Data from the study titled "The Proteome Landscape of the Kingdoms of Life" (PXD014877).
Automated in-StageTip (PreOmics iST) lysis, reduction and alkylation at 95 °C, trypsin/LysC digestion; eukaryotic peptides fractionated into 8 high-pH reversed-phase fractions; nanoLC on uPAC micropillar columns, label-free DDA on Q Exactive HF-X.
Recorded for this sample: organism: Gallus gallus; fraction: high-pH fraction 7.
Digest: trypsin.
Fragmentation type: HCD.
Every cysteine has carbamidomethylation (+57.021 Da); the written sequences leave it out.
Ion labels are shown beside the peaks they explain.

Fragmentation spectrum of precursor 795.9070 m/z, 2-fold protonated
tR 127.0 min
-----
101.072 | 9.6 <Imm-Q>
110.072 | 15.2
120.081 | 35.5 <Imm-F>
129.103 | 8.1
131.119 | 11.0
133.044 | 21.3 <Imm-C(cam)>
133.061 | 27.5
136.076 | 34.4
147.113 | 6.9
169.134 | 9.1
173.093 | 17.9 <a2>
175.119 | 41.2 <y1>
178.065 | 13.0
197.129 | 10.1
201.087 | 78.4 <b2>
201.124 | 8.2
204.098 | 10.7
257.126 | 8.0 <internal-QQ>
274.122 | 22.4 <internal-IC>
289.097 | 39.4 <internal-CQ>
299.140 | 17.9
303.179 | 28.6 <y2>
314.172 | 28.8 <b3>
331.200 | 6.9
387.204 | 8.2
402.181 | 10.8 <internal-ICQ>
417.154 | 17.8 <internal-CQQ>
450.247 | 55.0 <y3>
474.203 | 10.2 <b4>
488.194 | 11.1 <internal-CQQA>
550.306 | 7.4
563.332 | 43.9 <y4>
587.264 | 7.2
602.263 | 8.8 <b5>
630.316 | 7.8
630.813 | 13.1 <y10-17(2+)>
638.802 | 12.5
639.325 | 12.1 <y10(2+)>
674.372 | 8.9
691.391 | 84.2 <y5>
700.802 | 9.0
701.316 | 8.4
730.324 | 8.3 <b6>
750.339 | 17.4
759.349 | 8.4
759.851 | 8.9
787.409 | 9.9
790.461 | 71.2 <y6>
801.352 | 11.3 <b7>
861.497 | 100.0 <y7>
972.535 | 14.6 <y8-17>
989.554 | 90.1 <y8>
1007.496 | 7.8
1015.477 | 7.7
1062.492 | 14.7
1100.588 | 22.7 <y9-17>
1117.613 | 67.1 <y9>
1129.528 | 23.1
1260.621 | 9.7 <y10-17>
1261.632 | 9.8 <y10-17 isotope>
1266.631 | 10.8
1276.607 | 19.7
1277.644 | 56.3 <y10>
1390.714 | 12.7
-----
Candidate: AEICQQAVQLFQR
Match confidence: high, 99%
Mods: only the fixed ones
Bonds covered: 11 of 12
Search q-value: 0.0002
Source protein: Sphingomyelin phosphodiesterase (SMPD1, A0A8V0X637)
Residues: 171-183
Precursor neutral mass: 1589.799 Da